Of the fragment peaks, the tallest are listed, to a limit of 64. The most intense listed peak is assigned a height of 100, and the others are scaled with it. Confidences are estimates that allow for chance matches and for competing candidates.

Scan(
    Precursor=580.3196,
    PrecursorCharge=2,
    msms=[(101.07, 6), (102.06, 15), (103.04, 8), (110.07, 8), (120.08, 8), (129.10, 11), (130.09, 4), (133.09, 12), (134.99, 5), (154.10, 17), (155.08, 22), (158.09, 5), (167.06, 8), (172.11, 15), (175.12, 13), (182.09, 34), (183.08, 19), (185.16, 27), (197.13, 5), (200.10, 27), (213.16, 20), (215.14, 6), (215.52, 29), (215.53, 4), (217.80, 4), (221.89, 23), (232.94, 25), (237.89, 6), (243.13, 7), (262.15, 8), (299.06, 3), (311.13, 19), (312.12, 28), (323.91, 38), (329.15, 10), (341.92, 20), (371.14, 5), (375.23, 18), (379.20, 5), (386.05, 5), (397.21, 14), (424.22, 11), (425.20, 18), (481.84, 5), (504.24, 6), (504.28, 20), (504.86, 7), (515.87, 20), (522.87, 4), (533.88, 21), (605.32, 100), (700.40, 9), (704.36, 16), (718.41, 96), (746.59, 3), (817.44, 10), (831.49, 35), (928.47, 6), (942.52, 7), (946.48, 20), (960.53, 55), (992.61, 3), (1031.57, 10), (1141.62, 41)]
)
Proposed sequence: QAELLTELSR
ID confidence: very high
Modifications: none | Formula: C49H86N14O18 | Monoisotopic mass: 1158.6245 Da | Share of listed intensity explained: 55% | Bonds covered: 9 of 9 | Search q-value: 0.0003 | From protein: Putative methyl-accepting chemotaxis protein sll0041 (sll0041, Q55445) | Organism: Synechocystis sp. | Order not fixed by the main ion series: none
Ions assigned: 101.07 a1, 102.06 imm(E), 158.09 y1-NH3, 172.11 a2, 175.12 y1, 182.09 b2-H2O, 183.08 b2-NH3, 197.13 int LT-H2O, 200.10 b2, 215.14 int LT, 243.13 int EL, 262.15 y2, 311.13 b3-H2O, 312.12 b3-NH3, 329.15 b3, 375.23 y3, 424.22 b4-H2O, 425.20 b4-NH3, 504.28 y4, 605.32 y5, 700.40 y6-H2O, 718.41 y6, 831.49 y7, 942.52 y8-H2O, 960.53 y8, 1031.57 y9

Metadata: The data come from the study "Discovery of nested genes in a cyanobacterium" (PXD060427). Organism of origin: Synechocystis sp. PCC 6803. Recorded for this sample: strain: PCC 6803 wild type; material: cells; genotype: wild type carrying rhamnose-inducible FLAG-tagged protein plasmid; medium: CD medium, high-density cultivation; time: 24 h after rhamnose induction; extract: anti-FLAG co-immunoprecipitation eluate. The digestion used trypsin. Mass spectrometer used: Q Exactive HF. Fragment peaks have been charge-reduced to 1+ wherever their charge could be determined.